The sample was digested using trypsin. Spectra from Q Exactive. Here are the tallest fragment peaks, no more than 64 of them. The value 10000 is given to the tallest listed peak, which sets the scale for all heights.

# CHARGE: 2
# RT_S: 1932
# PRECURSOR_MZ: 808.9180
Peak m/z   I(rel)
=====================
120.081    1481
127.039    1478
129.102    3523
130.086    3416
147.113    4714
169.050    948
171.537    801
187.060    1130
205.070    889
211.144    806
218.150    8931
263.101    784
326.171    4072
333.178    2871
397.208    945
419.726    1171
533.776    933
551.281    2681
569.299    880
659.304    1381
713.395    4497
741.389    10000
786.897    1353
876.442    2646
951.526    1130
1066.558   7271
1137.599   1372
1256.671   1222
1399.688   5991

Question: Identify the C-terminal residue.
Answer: K, that is, lysine.

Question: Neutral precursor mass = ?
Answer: With 1.00728 as the proton mass, (m/z − 1.00728) × 2 = 1615.821 Da.

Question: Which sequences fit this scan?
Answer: TGERTPVPIDAFDAK
Estimated confidence: firm

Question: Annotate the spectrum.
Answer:
mz,ion
120.081,immonium F
129.102,y1-H2O
130.086,y1-NH3
147.113,y1
211.144,int(PI)
218.150,y2
263.101,int(FD)
326.171,int(PID)
333.178,y3
397.208,int(PIDA)
419.726,b8^2
533.776,b10^2
551.281,y5
569.299,b11^2
659.304,int(PIDAFD)
713.395,a7
741.389,b7
876.442,y8
951.526,b9
1066.558,b10
1137.599,b11
1399.688,b13

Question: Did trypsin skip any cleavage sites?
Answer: 1 skipped, after R4.

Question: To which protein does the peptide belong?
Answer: Probable dipeptidyl peptidase 4 (dpp4, Q4WPH9, Aspergillus fumigatus), residues 267 to 281.